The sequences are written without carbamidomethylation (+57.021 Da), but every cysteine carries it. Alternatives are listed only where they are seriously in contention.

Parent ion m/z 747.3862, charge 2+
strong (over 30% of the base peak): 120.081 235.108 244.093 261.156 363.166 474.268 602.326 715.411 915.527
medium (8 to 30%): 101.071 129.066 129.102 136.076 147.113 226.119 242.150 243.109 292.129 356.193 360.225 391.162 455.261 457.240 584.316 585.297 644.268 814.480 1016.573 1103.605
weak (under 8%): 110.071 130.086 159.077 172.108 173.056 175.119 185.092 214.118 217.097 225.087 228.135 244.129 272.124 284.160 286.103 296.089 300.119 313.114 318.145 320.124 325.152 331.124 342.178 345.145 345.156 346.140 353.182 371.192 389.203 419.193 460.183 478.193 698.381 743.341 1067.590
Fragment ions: y1 147.11, y2 261.16, y3 360.23, y4 474.27, y5 602.33, y6 715.41, y7 814.48, y8 915.53, y9 1016.57, y10 1103.61, b2 129.07, b3 244.09, b4 391.16, b5 478.19, y1-H2O 129.10, y1-NH3 130.09, y2-NH3 244.13, y4-NH3 457.24, y5-NH3 585.30, y6-NH3 698.38, b5-H2O 460.18, a2 101.07, a4 363.17, int(GD) 173.06, int(NV) 214.12, int(FS-H2O) 217.10, int(FS) 235.11, int(IQ) 242.15, int(QN) 243.11, int(GDF) 320.12, int(QNV) 342.18, int(IQN) 356.19, int(STTV) 389.20, int(VIQN) 455.26, immonium F 120.08
Candidates, best first:
1. AGDFSTTVIQNVNK [confident]
PTMs: none; Chemical formula: C64H104N18O23; Precursor mass error: +3.8 ppm; Backbone bonds with an ion: 12 of 13; Protein match: V-type proton ATPase subunit D (ATP6V1D, Q9Y5K8); Residues: 76-89; Order taken from the database: A1-G2

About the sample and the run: Origin (species): Homo sapiens. Note that fragmentation was by HCD.